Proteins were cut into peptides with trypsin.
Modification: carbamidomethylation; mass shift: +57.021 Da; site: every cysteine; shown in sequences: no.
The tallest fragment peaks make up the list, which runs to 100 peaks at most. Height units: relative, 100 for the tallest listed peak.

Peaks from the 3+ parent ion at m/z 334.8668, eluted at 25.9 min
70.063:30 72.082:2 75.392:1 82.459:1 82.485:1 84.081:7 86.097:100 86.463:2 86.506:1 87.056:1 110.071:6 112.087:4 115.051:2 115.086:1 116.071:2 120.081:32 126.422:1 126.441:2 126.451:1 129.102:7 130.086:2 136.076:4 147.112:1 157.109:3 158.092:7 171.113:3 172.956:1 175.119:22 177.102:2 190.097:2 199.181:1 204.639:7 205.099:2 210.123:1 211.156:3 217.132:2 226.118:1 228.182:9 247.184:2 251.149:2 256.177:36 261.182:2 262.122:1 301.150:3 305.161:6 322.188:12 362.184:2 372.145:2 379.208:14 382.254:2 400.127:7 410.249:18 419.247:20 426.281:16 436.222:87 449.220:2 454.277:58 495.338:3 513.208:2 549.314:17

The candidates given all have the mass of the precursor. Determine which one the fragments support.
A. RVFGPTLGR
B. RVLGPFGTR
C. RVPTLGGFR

Candidate C, RVPTLGGFR. Per candidate, the matched b and y ions number 2 for A, 3 for B and 6 for C.

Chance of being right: 0.99
Peak annotations:
| m/z | ion |
|---|---|
| 70.063 | imm. P |
| 72.082 | imm. V |
| 86.097 | imm. L/I |
| 87.056 | internal-GG-CO |
| 112.087 | imm. R-NH3 |
| 115.051 | internal-GG |
| 120.081 | b2-NH3++ |
| 157.109 | y1-H2O |
| 158.092 | y1-NH3 |
| 171.113 | internal-LG |
| 175.119 | y1 |
| 177.102 | internal-GF-CO |
| 205.099 | internal-GF |
| 228.182 | a2 |
| 256.177 | b2 |
| 305.161 | y2-NH3 |
| 322.188 | y2 |
| 362.184 | y3-NH3 |
| 379.208 | y3 |
| 426.281 | a4 |
| 454.277 | b4 |
| 549.314 | y5 |